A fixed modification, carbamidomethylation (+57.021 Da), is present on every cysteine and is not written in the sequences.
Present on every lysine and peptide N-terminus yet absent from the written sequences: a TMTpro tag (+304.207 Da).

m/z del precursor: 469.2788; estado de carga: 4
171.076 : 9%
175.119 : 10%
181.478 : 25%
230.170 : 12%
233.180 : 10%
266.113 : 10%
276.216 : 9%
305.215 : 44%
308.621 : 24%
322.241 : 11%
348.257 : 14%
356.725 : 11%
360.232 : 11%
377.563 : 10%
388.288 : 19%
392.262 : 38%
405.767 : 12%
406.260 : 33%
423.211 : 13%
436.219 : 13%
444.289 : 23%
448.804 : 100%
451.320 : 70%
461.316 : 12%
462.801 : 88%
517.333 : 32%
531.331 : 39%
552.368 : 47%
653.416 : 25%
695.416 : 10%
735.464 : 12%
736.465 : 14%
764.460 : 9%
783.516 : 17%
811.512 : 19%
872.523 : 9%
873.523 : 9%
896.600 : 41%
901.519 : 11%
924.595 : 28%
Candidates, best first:
1. RPPGVLHCTTK (near certain, 99%)
Calculated monoisotopic mass: 1873.0853 Da
Error: +0.4 ppm
Precursor neutral mass: 1873.086 Da
Residues the ladder does not order: P2-G4
Fragment assignments: tag ion 305.22, b4++ 356.73, b5++ 406.26, y1 451.32, b1 461.32, b6++ 462.80, b7++ 531.33, y2 552.37, y3 653.42, b4-NH3 695.42, a5 783.52, b5 811.51, a6 896.60, b6 924.60

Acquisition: The study covers Homo sapiens and Mus musculus. Conditions of this sample: run type: fraction series; material: hippocampus; tmt channels: wild type and Crbn knockout mice (4 each); fraction: 7. Proteolytic enzyme: trypsin. The instrument in this experiment was Orbitrap Eclipse; ions were fragmented by HCD.